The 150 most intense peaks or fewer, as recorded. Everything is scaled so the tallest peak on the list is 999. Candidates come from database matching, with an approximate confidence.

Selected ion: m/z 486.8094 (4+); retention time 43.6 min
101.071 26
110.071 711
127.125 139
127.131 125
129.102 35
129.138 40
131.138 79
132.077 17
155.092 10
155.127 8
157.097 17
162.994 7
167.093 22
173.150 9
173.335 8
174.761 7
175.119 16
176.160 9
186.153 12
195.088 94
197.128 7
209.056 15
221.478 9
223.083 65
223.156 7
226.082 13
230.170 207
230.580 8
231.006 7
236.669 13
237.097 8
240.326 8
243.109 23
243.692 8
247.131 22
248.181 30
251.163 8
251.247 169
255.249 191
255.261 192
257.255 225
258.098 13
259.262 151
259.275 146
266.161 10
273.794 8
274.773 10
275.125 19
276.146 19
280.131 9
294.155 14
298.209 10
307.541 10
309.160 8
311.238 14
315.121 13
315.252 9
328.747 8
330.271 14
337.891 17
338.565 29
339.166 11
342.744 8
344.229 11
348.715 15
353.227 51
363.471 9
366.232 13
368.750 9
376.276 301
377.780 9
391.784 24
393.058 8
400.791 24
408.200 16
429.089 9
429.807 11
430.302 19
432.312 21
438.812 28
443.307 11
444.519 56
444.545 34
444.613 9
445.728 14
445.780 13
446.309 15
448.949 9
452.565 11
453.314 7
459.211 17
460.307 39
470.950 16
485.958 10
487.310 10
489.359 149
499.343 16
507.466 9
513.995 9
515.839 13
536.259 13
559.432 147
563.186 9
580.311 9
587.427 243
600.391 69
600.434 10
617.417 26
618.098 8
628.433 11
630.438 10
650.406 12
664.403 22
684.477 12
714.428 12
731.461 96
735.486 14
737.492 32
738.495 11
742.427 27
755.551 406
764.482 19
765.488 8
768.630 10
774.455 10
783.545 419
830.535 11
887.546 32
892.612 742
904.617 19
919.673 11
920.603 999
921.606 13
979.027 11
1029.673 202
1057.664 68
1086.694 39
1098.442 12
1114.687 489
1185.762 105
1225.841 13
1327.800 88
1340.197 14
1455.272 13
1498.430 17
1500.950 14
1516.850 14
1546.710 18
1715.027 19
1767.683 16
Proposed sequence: (tmt)-K(tmt)PVHHGVNQLK(tmt)
Confidence: very strong, 99%
Formula: C80[13C]12H153N22[15N]3O20 | Share of listed intensity explained: 71% | Protein match: Ribosomal protein L15 (A0A3Q2CWI5) | Species: Cyprinodon variegatus | Neutral mass: 1943.208 Da | Stretches of unproven order: none
Peaks accounted for:
920.603 → b4
892.612 → a4
110.071 → imm(H)
1114.687 → b6
783.545 → b3
755.551 → a3
376.276 → y1
587.427 → b1
230.170 → whole tag
1029.673 → a5
489.359 → y2
559.432 → a1
127.125 → reporter ion
127.131 → reporter ion
731.461 → y4
195.088 → internal HG
1327.800 → b8
131.138 → reporter ion
600.391 → y3-17
1057.664 → b5
353.227 → b5(3+)
129.138 → reporter ion
1086.694 → a6
129.102 → internal GV-28
887.546 → y6
617.417 → y3
101.071 → imm(Q)
243.109 → internal NQ
167.093 → internal HG-28
247.131 → internal HH-28
664.403 → b8(2+)
275.125 → internal HH
157.097 → internal GV
408.200 → internal HGVN
294.155 → internal HGV
366.232 → y4(2+)
921.606 → b4 M+1
236.669 → y2-17(2+)
684.477 → b2
714.428 → y4-17
830.535 → y5
307.541 → b4(3+)
342.744 → b2(2+)
197.128 → internal PV

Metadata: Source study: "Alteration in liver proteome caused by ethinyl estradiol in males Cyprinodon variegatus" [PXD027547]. Sample origin: Cyprinodon variegatus. Sample conditions: run type: fraction series; material: liver; sex: male; TMT mix: 5 ethinyl estradiol 100 ng/L pools and 5 solvent control (DMSO) pools; time: 7 days exposure. The digestion used trypsin. Instrument = LTQ Orbitrap Elite.